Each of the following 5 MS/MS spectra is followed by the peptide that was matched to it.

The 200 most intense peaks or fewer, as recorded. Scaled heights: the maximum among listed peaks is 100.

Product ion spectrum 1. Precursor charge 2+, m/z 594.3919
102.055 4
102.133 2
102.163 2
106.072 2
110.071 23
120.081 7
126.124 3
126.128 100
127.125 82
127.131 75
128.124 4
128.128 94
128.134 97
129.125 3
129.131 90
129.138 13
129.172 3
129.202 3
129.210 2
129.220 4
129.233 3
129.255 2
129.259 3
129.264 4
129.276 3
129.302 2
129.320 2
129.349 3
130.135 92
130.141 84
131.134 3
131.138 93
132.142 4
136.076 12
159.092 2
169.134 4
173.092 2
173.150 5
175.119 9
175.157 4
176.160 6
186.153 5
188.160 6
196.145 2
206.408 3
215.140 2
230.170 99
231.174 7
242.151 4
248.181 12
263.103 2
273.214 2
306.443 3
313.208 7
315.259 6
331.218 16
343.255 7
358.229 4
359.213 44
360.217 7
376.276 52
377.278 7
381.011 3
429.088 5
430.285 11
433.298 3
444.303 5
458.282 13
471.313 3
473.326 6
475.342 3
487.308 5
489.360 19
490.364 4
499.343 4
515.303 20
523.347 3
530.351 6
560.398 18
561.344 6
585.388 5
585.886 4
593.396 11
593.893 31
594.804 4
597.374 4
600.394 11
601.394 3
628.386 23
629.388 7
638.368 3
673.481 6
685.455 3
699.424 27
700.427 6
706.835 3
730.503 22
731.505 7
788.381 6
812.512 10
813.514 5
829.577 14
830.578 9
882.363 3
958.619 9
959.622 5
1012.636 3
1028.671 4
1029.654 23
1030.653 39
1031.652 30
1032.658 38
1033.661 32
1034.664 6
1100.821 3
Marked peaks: [(376.276, "y(1)"), (489.360, "y(2)"), (560.398, "y(3)"), (673.481, "y(4)"), (730.503, "y(5)"), (829.577, "y(6)"), (359.213, "b(1)"), (458.282, "b(2)"), (515.303, "b(3)"), (628.386, "b(4)"), (699.424, "b(5)"), (812.512, "b(6)"), (331.218, "a(1)"), (430.285, "a(2)"), (487.308, "a(3)"), (600.394, "a(4)"), (585.388, "parent-18^2"), (242.151, "internal GLA"), (102.055, "immonium E"), (230.170, "whole tag"), (126.124, "tag reporter"), (126.128, "tag reporter"), (127.125, "tag reporter"), (127.131, "tag reporter"), (128.124, "tag reporter"), (128.128, "tag reporter"), (128.134, "tag reporter"), (129.125, "tag reporter"), (129.131, "tag reporter"), (129.138, "tag reporter"), (130.135, "tag reporter"), (130.141, "tag reporter"), (131.134, "tag reporter"), (131.138, "tag reporter"), (132.142, "tag reporter 13C"), (231.174, "whole tag 13C"), (360.217, "b(1) 13C"), (377.278, "y(1) 13C"), (490.364, "y(2) 13C"), (585.886, "parent-18^2 13C"), (601.394, "a(4) 13C"), (629.388, "b(4) 13C"), (700.427, "b(5) 13C"), (731.505, "y(5) 13C"), (813.514, "b(6) 13C"), (830.578, "y(6) 13C")]
Best match: [TMT6plex]-EVGLALK[TMT6plex], 99%
Precursor error: +0.1 ppm
Matched intensity: 73%
Backbone bonds with an ion: 6 of 6
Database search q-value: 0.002
Observed mass: 1186.769 Da
Stretches of unproven order: none

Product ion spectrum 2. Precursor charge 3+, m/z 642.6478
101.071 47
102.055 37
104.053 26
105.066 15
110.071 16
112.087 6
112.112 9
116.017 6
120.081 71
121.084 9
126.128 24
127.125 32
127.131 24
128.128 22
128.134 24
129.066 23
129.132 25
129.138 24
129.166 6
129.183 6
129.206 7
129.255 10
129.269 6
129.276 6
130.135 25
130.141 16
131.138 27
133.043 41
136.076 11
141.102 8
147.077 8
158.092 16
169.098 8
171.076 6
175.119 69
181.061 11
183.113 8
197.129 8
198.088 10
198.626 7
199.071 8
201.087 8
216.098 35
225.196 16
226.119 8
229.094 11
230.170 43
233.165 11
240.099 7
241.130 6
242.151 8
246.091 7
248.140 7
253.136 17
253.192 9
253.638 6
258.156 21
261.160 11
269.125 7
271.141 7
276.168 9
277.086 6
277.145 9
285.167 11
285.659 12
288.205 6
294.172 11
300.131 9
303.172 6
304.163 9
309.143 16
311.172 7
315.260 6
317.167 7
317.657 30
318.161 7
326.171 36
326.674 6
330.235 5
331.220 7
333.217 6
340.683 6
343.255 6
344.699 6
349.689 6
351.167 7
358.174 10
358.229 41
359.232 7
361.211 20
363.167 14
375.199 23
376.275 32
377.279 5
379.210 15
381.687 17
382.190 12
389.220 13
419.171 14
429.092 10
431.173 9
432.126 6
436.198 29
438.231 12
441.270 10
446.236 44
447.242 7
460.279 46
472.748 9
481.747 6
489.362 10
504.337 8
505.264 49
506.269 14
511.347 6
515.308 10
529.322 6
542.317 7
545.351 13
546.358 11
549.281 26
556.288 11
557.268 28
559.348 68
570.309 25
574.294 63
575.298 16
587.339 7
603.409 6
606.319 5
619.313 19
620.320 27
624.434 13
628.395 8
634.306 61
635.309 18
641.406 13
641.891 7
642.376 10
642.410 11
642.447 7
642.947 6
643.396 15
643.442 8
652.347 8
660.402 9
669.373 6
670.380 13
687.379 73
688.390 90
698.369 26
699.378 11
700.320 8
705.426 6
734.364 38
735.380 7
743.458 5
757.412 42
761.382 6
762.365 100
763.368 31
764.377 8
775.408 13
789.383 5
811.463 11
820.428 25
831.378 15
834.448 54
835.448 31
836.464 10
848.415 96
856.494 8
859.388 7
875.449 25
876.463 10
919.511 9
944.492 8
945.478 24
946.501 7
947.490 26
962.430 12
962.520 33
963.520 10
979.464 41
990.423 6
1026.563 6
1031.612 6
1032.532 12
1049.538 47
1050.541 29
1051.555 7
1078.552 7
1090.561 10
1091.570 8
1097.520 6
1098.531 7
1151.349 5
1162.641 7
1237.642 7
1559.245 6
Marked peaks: [(175.119, "y(1)"), (276.168, "y(2)"), (436.198, "y(3)"), (549.281, "y(4)"), (620.320, "y(5)"), (734.364, "y(6)"), (361.211, "b(1)"), (460.279, "b(2)"), (559.348, "b(3)"), (688.390, "b(4)"), (848.415, "b(5)"), (947.490, "b(6)"), (158.092, "y(1)-17"), (258.156, "y(2)-18"), (419.171, "y(3)-17"), (831.378, "y(7)-17"), (670.380, "b(4)-18"), (333.217, "a(1)"), (820.428, "a(5)"), (300.131, "internal NNA"), (431.173, "internal MNNA"), (102.055, "immonium E"), (104.053, "immonium M"), (112.087, "immonium R-17"), (133.043, "immonium C(cam)"), (230.170, "whole tag"), (126.128, "tag reporter"), (127.125, "tag reporter"), (127.131, "tag reporter"), (128.128, "tag reporter"), (128.134, "tag reporter"), (129.132, "tag reporter"), (129.138, "tag reporter"), (130.135, "tag reporter"), (130.141, "tag reporter"), (131.138, "tag reporter")]
Best match: [TMT6plex]-MVVEC[Carbamidomethyl]VMNNAIC[Carbamidomethyl]TR, 99%
Precursor error: +1.1 ppm
Matched intensity: 31%
Backbone bonds with an ion: 12 of 13
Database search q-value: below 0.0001
Observed mass: 1924.922 Da
Stretches of unproven order: M7-N8

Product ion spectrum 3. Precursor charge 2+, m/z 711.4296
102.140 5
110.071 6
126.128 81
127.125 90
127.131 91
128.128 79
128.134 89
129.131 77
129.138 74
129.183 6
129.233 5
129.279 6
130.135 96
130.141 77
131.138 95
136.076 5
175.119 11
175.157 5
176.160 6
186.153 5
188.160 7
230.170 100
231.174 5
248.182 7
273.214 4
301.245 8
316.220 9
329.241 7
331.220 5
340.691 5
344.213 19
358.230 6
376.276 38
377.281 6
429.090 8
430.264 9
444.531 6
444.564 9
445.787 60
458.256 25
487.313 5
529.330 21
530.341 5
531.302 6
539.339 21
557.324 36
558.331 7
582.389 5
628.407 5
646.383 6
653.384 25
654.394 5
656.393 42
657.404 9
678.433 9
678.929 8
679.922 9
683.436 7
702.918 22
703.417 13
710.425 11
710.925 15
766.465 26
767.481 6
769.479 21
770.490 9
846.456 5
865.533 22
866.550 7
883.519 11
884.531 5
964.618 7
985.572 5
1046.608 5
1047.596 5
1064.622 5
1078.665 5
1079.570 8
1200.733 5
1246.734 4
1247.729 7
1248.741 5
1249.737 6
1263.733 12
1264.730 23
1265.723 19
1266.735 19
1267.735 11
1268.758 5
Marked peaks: [(376.276, "y(1)"), (539.339, "y(2)"), (653.384, "y(3)"), (766.465, "y(4)"), (865.533, "y(5)"), (344.213, "b(1)"), (458.256, "b(2)"), (557.324, "b(3)"), (656.393, "b(4)"), (769.479, "b(5)"), (883.519, "b(6)"), (316.220, "a(1)"), (430.264, "a(2)"), (529.330, "a(3)"), (702.918, "parent-17^2"), (136.076, "immonium Y"), (230.170, "whole tag"), (126.128, "tag reporter"), (127.125, "tag reporter"), (127.131, "tag reporter"), (128.128, "tag reporter"), (128.134, "tag reporter"), (129.131, "tag reporter"), (129.138, "tag reporter"), (130.135, "tag reporter"), (130.141, "tag reporter"), (131.138, "tag reporter"), (231.174, "whole tag 13C"), (377.281, "y(1) 13C"), (558.331, "b(3) 13C"), (703.417, "parent-17^2 13C")]
Best match: [TMT6plex]-NNVVINYK[TMT6plex], 99%
Precursor error: +0.2 ppm
Matched intensity: 74%
Backbone bonds with an ion: 7 of 7
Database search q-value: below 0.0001
Observed mass: 1420.845 Da
Stretches of unproven order: none

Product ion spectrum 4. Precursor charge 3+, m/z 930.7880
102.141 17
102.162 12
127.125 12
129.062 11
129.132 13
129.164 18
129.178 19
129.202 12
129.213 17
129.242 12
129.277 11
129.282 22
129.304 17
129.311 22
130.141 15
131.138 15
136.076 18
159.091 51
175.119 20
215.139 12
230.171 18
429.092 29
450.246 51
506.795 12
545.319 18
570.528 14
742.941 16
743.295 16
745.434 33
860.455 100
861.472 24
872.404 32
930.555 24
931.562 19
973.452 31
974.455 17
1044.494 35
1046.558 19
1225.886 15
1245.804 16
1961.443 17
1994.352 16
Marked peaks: [(175.119, "y(1)"), (450.246, "y(4)"), (872.404, "y(8)"), (973.452, "y(9)"), (1044.494, "y(10)"), (545.319, "b(3)"), (745.434, "b(5)"), (860.455, "b(6)"), (1046.558, "b(7)"), (215.139, "internal TL"), (136.076, "immonium Y"), (159.091, "immonium W"), (230.171, "whole tag"), (127.125, "tag reporter"), (129.132, "tag reporter"), (130.141, "tag reporter"), (131.138, "tag reporter"), (974.455, "y(9) 13C")]
Best match: [TMT6plex]-DVTSLDWNSDGTLLATGSYDGFAR, 90%
Precursor error: +2.7 ppm
Matched intensity: 55%
Backbone bonds with an ion: 9 of 23
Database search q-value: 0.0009
Observed mass: 2789.342 Da
Stretches of unproven order: D1-T3, S4-L5, N8-L14, G17-D20, G21-A23

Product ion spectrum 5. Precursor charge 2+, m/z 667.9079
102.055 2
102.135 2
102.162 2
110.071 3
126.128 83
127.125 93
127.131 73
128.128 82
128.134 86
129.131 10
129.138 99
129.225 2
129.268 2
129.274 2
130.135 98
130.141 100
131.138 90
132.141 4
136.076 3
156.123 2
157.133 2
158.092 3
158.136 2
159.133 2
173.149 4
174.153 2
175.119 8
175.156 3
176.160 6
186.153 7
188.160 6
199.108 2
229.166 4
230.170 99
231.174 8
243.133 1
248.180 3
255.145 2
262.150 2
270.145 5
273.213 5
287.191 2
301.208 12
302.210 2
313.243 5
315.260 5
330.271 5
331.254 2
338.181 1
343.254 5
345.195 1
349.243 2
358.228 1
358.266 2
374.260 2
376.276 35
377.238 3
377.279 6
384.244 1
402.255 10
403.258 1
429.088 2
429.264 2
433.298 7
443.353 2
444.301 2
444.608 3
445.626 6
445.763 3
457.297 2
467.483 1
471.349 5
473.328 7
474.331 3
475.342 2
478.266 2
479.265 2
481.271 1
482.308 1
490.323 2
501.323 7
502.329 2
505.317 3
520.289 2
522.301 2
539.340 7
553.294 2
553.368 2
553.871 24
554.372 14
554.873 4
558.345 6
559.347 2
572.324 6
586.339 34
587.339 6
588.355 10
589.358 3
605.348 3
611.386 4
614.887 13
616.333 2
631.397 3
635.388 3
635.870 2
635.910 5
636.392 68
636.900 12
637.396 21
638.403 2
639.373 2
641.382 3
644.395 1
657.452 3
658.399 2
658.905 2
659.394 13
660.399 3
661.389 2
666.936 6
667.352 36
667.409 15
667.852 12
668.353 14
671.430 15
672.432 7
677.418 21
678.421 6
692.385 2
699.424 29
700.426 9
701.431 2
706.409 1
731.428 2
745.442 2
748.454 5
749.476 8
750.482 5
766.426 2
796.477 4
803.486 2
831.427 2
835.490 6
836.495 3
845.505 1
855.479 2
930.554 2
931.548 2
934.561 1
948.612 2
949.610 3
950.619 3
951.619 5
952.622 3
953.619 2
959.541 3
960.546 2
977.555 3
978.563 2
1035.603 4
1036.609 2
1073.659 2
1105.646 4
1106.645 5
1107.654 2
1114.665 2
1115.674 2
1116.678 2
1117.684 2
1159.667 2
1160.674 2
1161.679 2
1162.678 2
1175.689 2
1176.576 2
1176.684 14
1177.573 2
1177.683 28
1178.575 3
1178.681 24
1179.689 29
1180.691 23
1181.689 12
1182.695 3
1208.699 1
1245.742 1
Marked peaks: [(376.276, "y(1)"), (539.340, "y(2)"), (636.392, "y(3)"), (749.476, "y(4)"), (553.871, "y(5)^2"), (611.386, "y(6)^2"), (586.339, "b(3)"), (699.424, "b(4)"), (796.477, "b(5)"), (959.541, "b(6)"), (358.266, "y(1)-18"), (558.345, "a(3)"), (671.430, "a(4)"), (931.548, "a(6)"), (658.905, "parent-18^2"), (659.394, "parent-17^2"), (136.076, "immonium Y"), (230.170, "whole tag"), (126.128, "tag reporter"), (127.125, "tag reporter"), (127.131, "tag reporter"), (128.128, "tag reporter"), (128.134, "tag reporter"), (129.131, "tag reporter"), (129.138, "tag reporter"), (130.135, "tag reporter"), (130.141, "tag reporter"), (131.138, "tag reporter"), (132.141, "tag reporter 13C"), (231.174, "whole tag 13C"), (377.279, "y(1) 13C"), (554.372, "y(5)^2 13C"), (554.873, "y(5)^2 13C2"), (559.347, "a(3) 13C"), (587.339, "b(3) 13C"), (637.396, "y(3) 13C"), (638.403, "y(3) 13C2"), (672.432, "a(4) 13C"), (700.426, "b(4) 13C"), (701.431, "b(4) 13C2"), (750.482, "y(4) 13C"), (960.546, "b(6) 13C")]
Best match: [Acetyl]-ADK[TMT6plex]LPYK[TMT6plex], 99%
Precursor error: +0.1 ppm
Matched intensity: 66%
Backbone bonds with an ion: 6 of 6
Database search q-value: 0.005
Observed mass: 1333.801 Da
Stretches of unproven order: none

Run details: The origin of the sample is Rattus norvegicus. Protein digestion was performed with trypsin. Recorded on LTQ Orbitrap Elite.